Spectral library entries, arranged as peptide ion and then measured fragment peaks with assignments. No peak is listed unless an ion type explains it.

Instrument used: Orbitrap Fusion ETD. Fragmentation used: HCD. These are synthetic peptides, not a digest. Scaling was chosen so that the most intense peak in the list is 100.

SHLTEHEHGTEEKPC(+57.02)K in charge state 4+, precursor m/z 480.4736
-----
110.071 ... 26 <H immonium>
129.102 ... 57 <y1-H2O>
197.102 ... 15 <a2>
225.098 ... 100 <b2>
258.090 ... 13 <int. PC(+57.02)>
307.142 ... 12 <y2>
322.165 ... 25 <y5-H2O^2+>
331.169 ... 15 <y5^2+>
338.181 ... 24 <b3>
353.168 ... 16 <b6^2+>
362.505 ... 12 <y9^3+>
404.195 ... 97 <y3>
417.688 ... 11 <b7^2+>
451.206 ... 13 <y11^3+>
458.714 ... 49 <y15^4+>
458.964 ... 41 <y15^4+ iso1>
474.724 ... 11 <y8^2+>
475.970 ... 36 <precursor-H2O^4+>
476.221 ... 25 <precursor-NH3^4+>
486.217 ... 13 <b8^2+>
527.902 ... 27 <y13^3+>
532.286 ... 13 <y4>
543.253 ... 34 <y9^2+>
565.250 ... 10 <b10^2+>
565.598 ... 63 <y14^3+>
568.267 ... 12 <b5>
598.767 ... 12 <y10-H2O^2+>
607.775 ... 11 <y10^2+>
620.771 ... 12 <b11-H2O^2+>
629.777 ... 22 <b11^2+>
630.279 ... 23 <b11^2+ iso1>
676.301 ... 16 <y11^2+>
694.293 ... 14 <b12^2+>
740.821 ... 12 <y12^2+>
791.347 ... 10 <y13^2+>
-----
Match probability: 0.99

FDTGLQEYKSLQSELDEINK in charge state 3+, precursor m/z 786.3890
-----
120.081 ... 100 <F immonium>
129.102 ... 37 <y1-H2O>
136.075 ... 7 <Y immonium>
235.107 ... 35 <a2>
244.128 ... 8 <y2-NH3>
261.156 ... 45 <y2>
263.102 ... 48 <b2>
364.149 ... 6 <b3>
374.240 ... 15 <y3>
403.162 ... 15 <b4-H2O>
503.286 ... 13 <y4>
506.263 ... 14 <a5>
516.244 ... 6 <b5-H2O>
529.263 ... 19 <y9-H2O^2+>
534.256 ... 8 <b5>
618.308 ... 21 <y5>
702.377 ... 16 <y12^2+>
731.387 ... 25 <y6>
732.377 ... 6 <y6 iso1>
783.900 ... 19 <y13^2+>
839.419 ... 13 <y14-H2O^2+>
848.426 ... 8 <y14^2+>
860.428 ... 16 <y7>
903.449 ... 13 <y15-H2O^2+>
903.952 ... 31 <y15-NH3^2+>
912.450 ... 30 <y15^2+>
947.470 ... 50 <y8>
968.994 ... 8 <y16^2+>
997.513 ... 23 <y17^2+>
1048.039 ... 18 <y18^2+>
1057.500 ... 7 <y9-H2O>
1075.531 ... 14 <y9>
1105.545 ... 18 <y19^2+>
1169.555 ... 6 <b10>
1275.623 ... 23 <y11>
-----
Match probability: 0.99

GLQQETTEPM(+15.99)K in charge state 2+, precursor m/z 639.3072
-----
101.071 ... 43 <Q immonium>
129.102 ... 11 <y1-H2O>
143.118 ... 44 <a2>
147.113 ... 12 <y1>
171.112 ... 27 <b2>
257.125 ... 22 <int. QQ>
299.172 ... 22 <b3>
327.201 ... 10 <y3-CH4SO>
391.201 ... 100 <y3>
392.199 ... 11 <y3 iso1>
520.249 ... 13 <y4>
545.246 ... 56 <y9-H2O^2+>
621.292 ... 24 <y5>
630.294 ... 12 <precursor-H2O^2+>
704.324 ... 7 <y6-H2O>
722.341 ... 55 <y6>
787.384 ... 8 <y7-CH4SO>
851.381 ... 54 <y7>
915.448 ... 20 <y8-CH4SO>
979.435 ... 46 <y8>
1090.481 ... 12 <y9-NH3>
-----
Match probability: 0.99

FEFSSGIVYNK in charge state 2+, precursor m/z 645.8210
-----
102.054 ... 11 <E immonium>
120.081 ... 100 <F immonium>
129.102 ... 26 <y1-H2O>
130.086 ... 10 <y1-NH3>
136.076 ... 29 <Y immonium>
147.113 ... 18 <y1>
207.112 ... 5 <int. FS-CO>
235.108 ... 5 <int. FS>
249.123 ... 76 <a2>
261.156 ... 18 <y2>
277.117 ... 59 <b2>
424.218 ... 24 <y3>
523.292 ... 22 <y4>
693.389 ... 13 <y6>
780.421 ... 26 <y7>
1014.522 ... 52 <y9>
-----
Match probability: 0.99